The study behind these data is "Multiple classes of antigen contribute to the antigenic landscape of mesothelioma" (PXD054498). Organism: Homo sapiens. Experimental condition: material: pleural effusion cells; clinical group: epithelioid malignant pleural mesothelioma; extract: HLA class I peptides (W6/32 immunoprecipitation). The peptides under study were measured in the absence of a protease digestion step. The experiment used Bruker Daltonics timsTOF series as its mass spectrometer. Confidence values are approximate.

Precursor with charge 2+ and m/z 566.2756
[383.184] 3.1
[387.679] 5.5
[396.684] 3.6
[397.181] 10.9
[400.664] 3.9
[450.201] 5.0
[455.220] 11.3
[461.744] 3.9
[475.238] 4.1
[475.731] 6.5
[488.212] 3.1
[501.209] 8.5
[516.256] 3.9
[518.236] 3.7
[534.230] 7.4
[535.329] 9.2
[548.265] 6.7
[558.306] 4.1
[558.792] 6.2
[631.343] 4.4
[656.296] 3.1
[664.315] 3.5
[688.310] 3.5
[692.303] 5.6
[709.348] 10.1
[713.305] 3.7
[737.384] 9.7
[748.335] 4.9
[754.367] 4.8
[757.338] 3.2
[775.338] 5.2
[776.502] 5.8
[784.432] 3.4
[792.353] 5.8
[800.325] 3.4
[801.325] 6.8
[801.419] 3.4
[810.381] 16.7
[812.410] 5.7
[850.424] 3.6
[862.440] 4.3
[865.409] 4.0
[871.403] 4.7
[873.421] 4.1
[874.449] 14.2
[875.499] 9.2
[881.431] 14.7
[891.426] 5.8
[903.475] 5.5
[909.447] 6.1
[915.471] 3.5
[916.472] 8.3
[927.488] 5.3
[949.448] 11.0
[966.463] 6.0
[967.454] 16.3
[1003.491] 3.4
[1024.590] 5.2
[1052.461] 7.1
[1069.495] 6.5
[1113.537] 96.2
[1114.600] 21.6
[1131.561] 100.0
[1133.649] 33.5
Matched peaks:
mz,ion
737.384,y(7)
874.449,y(8) +H
1003.491,y(9) +E
709.348,b(6)
810.381,b(7) +T
909.447,b(8) +V
455.220,b(8)++
966.463,b(9) +G
534.230,b(4)-NH3
692.303,b(6)-NH3
792.353,b(7)-H2O
396.684,b(7)-H2O++
397.181,b(7)-NH3++
891.426,b(8)-H2O
949.448,b(9)-NH3
1131.561,parent
Sequences that fit:
1. QEHRTGTVGF (99%)
Molecular formula: C48H74N16O16
Precursor mass error: -9.0 ppm
Cleavages seen: 7 of 9
Protein: Ras-related protein Rab-34 (RAB34, Q9BZG1)
Organism: Homo sapiens
Precursor neutral mass: 1130.537 Da
Order not shown by the fragments: R4-G6